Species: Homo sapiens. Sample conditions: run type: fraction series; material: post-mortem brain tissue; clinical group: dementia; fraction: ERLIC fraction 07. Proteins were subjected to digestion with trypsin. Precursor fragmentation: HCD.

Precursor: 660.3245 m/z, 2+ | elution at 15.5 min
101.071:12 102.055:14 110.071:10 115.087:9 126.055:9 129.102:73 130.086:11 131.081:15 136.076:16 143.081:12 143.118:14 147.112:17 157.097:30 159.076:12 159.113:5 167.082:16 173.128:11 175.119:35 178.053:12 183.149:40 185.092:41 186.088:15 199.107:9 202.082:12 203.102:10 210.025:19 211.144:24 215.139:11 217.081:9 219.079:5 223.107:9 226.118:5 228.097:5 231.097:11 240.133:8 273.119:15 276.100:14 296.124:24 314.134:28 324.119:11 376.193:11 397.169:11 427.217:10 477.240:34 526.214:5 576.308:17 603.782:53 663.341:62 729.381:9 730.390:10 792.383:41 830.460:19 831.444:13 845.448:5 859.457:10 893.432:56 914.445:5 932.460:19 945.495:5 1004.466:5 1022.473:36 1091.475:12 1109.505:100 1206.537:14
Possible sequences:
* LPSQ[Deamidated]TESVTSNR	0.99
Chemical formula: C53H90N16O23 | Calculated monoisotopic mass: 1318.6365 Da | Cleavages seen: 10 of 11 | From protein: AP2-associated protein kinase 1 (AAK1, Q2M2I8) | Order not shown by the fragments: S10-N11
Fragment ions: 102.06 imm E; 157.10 internal PS-CO; 167.08 internal PS-H2O; 175.12 y1; 183.15 a2; 185.09 internal PS; 202.08 internal SN; 203.10 internal Q[Deamidated]T-CO; 211.14 b2; 217.08 internal SQ[Deamidated]; 231.10 internal Q[Deamidated]T; 296.12 internal PSQ[Deamidated]-H2O; 314.13 internal PSQ[Deamidated]; 376.19 y3; 427.22 b4; 477.24 y4; 576.31 y5; 603.78 y11^2+; 663.34 y6; 792.38 y7; 893.43 y8; 1004.47 y9-H2O; 1022.47 y9; 1109.51 y10